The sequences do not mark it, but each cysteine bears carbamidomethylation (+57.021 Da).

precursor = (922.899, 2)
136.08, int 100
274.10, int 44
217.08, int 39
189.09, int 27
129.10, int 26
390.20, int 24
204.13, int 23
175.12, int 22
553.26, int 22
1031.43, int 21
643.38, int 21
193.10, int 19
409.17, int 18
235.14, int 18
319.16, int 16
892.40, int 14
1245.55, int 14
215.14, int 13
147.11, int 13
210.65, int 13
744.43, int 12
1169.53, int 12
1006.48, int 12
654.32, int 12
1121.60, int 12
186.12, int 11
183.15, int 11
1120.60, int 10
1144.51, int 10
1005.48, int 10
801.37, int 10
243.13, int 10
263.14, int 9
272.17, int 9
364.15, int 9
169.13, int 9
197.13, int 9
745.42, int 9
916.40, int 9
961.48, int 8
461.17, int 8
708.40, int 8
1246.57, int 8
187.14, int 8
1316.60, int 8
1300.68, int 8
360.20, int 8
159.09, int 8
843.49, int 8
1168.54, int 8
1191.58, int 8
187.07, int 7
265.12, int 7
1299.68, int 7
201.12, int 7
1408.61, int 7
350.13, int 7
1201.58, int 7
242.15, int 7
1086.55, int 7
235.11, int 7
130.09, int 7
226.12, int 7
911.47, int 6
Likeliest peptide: SEGYYTIDDFTYADGK
Certainty: confident, 99%
Monoisotopic mass: 1843.7788 Da
Matched intensity: 57%
Interpreted peaks: 147.11 = y1; 204.13 = y2; 319.16 = y3; 390.20 = y4; 553.26 = y5; 654.32 = y6; 801.37 = y7; 916.40 = y8; 1031.43 = y9; 1144.51 = y10; 1245.55 = y11; 1408.61 = y12; 217.08 = b2; 274.10 = b3; 129.10 = y1-18; 130.09 = y1-17; 186.12 = y2-18; 189.09 = a2; 187.07 = int. EG; 187.14 = int. TI-28; 197.13 = int. TI-18; 215.14 = int. TI; 235.11 = int. YA; 265.12 = int. YT; 350.13 = int. EGY; 364.15 = int. DFT; 136.08 = imm. Y

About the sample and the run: The sample: organism: human gut metagenome; material: feces. Digestion was done with trypsin. For these measurements the instrument was Q Exactive HF.